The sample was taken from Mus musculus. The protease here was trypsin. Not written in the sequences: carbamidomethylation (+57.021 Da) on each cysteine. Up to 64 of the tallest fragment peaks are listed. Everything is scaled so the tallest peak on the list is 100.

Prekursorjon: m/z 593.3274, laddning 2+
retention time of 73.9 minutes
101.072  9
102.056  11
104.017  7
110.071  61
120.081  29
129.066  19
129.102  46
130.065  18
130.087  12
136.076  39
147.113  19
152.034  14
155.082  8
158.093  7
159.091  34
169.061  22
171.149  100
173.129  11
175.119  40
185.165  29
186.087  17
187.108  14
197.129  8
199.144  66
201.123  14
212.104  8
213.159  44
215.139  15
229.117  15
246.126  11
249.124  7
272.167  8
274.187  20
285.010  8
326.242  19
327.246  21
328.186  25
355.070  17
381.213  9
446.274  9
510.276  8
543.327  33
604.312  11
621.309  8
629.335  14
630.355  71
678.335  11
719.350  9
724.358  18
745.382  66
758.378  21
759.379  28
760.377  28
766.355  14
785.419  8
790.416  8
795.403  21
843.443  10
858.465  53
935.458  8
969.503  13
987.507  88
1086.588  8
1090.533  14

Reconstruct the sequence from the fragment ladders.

Converting the precursor at m/z 593.3274 (2+) to neutral mass gives 1184.640 Da.

y series read C-terminus first; origin at water plus a proton (19.018):
y1 175.119: +156.101 = R
y(n) 446.274: +271.155 = residues not identified by this step
y(n) 543.327: +97.053 = P
y(n) 630.355: +87.028 = S
y(n) 745.382: +115.027 = D
y(n) 858.465: +113.083 = L/I
y(n) 987.507: +129.042 = E
y(n) 1086.588: +99.081 = V
MH+ minus the last y ion: 99.06 = V

The b ions, taken from the N-terminus, build up from a proton (1.007):
b2 199.144: +198.137 = a mass that would fit V + V
b3 328.186: +129.042 = E

From these steps alone: VVELDSP(271.155 Da)R. Leu and Ile weigh the same, so both are written L.

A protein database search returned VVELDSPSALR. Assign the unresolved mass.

271.155: SAL, 271.153 by calculation
Calculated mass 1184.640 Da; observed 1184.640 Da.

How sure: 0.99
Matched peaks: 171.149 (a2+) | 987.507 (y9+) | 630.355 (y6+) | 745.382 (y7+) | 199.144 (b2+) | 858.465 (y8+) | 175.119 (y1+) | 543.327 (y5+) | 328.186 (b3+) | 229.117 (int(VE)) | 201.123 (int(VE-CO)) | 969.503 (y9-H2O+) | 102.056 (imm. E) | 446.274 (y4+) | 272.167 (y5++) | 1086.588 (y10+) | 158.093 (y1-NH3+)